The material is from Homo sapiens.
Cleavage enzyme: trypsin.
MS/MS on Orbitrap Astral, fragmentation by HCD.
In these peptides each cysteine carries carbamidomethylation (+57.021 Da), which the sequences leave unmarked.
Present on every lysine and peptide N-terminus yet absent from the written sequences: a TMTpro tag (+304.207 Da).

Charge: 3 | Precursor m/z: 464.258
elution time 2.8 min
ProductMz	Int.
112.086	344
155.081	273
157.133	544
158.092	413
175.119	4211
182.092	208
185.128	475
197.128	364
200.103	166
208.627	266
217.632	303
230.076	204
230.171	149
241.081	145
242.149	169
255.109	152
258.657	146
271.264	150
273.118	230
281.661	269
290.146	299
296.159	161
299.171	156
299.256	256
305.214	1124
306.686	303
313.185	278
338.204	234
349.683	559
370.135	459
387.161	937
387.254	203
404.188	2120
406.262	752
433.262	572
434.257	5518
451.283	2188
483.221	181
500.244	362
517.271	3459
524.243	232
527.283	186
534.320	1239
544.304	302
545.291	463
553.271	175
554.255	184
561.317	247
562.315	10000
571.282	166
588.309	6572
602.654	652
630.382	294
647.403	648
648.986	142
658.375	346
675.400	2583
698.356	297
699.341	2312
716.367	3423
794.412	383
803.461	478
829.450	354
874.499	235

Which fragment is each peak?
  175.12 y1+ +R
  290.15 y2+ +D
  404.19 y3+ +N
  517.27 y4+ +L
  588.31 y5+ +A
  716.37 y6+ +Q
  829.45 y7+ +L
  434.26 b1+ +E
  562.32 b2+ +Q
  675.40 b3+ +L
  803.46 b4+ +Q
  874.50 b5+ +A
  158.09 y1-NH3+
  273.12 y2-NH3+
  387.16 y3-NH3+
  500.24 y4-NH3+
  571.28 y5-NH3+
  698.36 y6-H2O+
  699.34 y6-NH3+
  349.68 y6-H2O++
  544.30 b2-H2O+
  545.29 b2-NH3+
  658.38 b3-NH3+
  406.26 a1+
  534.32 a2+
  647.40 a3+
  157.13 internal-AL-CO
  185.13 internal-AL
  200.10 internal-QA
  230.08 internal-ND
  242.15 internal-QL
  299.17 internal-ALN
  313.19 internal-LQA
  112.09 immonium R-NH3
  305.21 intact tag

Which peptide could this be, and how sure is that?
EQLQALNDR
Confidence: 0.99

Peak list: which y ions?
y1, y2, y3, y4, y5, y6 and y7.